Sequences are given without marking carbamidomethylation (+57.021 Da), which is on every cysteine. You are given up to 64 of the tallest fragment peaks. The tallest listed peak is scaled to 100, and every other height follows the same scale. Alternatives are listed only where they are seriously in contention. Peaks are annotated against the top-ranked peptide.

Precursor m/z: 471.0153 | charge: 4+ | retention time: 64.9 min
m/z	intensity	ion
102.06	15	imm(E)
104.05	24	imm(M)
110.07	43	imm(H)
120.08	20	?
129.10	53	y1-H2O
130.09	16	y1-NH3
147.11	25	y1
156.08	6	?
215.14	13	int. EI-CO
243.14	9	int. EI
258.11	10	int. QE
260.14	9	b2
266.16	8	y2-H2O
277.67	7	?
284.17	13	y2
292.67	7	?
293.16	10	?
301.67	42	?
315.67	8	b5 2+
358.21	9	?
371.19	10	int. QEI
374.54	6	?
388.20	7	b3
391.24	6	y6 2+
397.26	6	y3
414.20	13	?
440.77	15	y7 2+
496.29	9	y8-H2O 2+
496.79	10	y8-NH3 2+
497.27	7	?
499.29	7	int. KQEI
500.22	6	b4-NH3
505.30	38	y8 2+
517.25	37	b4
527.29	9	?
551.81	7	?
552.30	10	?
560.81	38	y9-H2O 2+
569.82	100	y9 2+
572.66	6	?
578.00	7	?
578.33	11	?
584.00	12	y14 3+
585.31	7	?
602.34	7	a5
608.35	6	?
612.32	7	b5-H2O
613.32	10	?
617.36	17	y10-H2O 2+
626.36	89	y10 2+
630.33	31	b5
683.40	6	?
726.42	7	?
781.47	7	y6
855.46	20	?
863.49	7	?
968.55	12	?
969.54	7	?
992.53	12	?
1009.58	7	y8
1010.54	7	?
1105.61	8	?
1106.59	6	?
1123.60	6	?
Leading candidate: MKQEILEEVVRELHK (confidence 99%)
Modified residues: none; Elemental formula: C82H141N23O25S; Monoisotopic mass: 1880.0190 Da; Share of listed intensity explained: 70%; Bonds covered: 12 of 14; From protein: Ena/VASP-like protein (EVL, Q9UI08); Protein positions: 383-397; Measured neutral mass: 1880.032 Da; Residues whose order the peaks leave open: V10-E12

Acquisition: Species: Homo sapiens. Recorded for this sample: extract: whole proteome; method: triplex SILAC (light/medium/heavy), basic reversed-phase fractionation, Q Exactive; silac mix: light DMSO, medium lenalidomide 1 uM, heavy lenalidomide 10 uM; fraction: 16. Digestion was done with trypsin. Fragmentation | HCD.